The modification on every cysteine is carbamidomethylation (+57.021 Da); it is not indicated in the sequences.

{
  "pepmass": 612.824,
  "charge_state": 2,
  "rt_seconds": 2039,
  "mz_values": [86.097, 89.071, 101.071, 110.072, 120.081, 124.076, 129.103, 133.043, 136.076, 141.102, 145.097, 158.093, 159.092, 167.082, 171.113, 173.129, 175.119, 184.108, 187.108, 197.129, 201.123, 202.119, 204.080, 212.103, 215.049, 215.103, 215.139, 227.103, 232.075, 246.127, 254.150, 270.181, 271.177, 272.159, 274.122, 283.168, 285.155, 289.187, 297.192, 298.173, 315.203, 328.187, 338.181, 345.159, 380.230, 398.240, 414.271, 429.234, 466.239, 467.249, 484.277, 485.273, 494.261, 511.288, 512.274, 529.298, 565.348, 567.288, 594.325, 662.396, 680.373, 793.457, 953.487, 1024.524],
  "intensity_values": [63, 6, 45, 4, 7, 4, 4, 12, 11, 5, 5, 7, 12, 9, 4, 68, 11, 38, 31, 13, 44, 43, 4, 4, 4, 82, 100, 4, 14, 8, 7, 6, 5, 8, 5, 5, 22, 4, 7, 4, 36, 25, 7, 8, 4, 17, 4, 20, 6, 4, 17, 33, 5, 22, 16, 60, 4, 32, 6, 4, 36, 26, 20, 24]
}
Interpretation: SLACLLTQYR
Est. probability: 0.99
Could also be: n/a
PTMs: only the fixed ones | Bonds covered: 8 of 9 | Taxon: Homo sapiens | Cleavage: one end was not made by the enzyme
Peak assignments:
y1	175.12
y2	338.18
y3	466.24
y4	567.29
y5	680.37
y6	793.46
y7	953.49
y8	1024.52
b2	201.12
b3	272.16
y1-NH3	158.09
b3-H2O	254.15
a2	173.13
int LAC	345.16
L/I immonium	86.10
Q immonium	101.07
C(cam) immonium	133.04
Y immonium	136.08

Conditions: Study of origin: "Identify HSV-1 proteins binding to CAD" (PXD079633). organism=Homo sapiens. The study asks which herpes simplex virus 1 proteins bind the host enzyme CAD, which HSV-1 activates to drive pyrimidine synthesis and RelA deamidation. HEK293T cells expressing Flag-tagged CAD were infected with HSV-1, and CAD complexes were pulled down with anti-Flag beads (IgG beads as control) for LC-MS/MS identification of interacting proteins. The sample: strain: HEK293T; material: cell lysate; genotype: overexpression of Flag-tagged CAD; treatment: HSV-1 infection. For digestion, trypsin was used. MS instrument: Q Exactive | fragmentation: HCD.